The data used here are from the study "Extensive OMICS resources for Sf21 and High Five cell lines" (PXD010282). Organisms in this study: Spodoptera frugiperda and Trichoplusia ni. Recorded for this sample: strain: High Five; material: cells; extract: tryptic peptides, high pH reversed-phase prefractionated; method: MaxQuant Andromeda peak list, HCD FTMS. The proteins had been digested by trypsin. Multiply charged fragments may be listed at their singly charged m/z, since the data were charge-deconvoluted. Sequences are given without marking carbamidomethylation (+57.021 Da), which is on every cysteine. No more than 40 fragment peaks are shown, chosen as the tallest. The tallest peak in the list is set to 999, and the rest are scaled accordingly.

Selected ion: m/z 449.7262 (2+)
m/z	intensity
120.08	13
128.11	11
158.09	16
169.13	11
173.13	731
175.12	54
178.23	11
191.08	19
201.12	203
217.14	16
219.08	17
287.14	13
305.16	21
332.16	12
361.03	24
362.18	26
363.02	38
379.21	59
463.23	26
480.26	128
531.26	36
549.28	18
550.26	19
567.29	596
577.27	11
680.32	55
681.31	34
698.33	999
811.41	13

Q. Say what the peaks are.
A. immonium F = 120.08, y1-NH3 = 158.09, a2 = 173.13, y1 = 175.12, internal MS-CO = 191.08, b2 = 201.12, internal MS = 219.08, y2-NH3 = 305.16, b3 = 332.16, y3-NH3 = 362.18, y3 = 379.21, y4-NH3 = 463.23, y4 = 480.26, y5-H2O = 549.28, y5-NH3 = 550.26, y5 = 567.29, y6-H2O = 680.32, y6-NH3 = 681.31, y6 = 698.33, y7 = 811.41

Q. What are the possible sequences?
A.
1. SLMSTGFR | 99%

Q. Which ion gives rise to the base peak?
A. m/z 698.33 is y6: the last 6 residues (MSTGFR), charge 1+.

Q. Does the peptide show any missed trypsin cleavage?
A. No site was missed.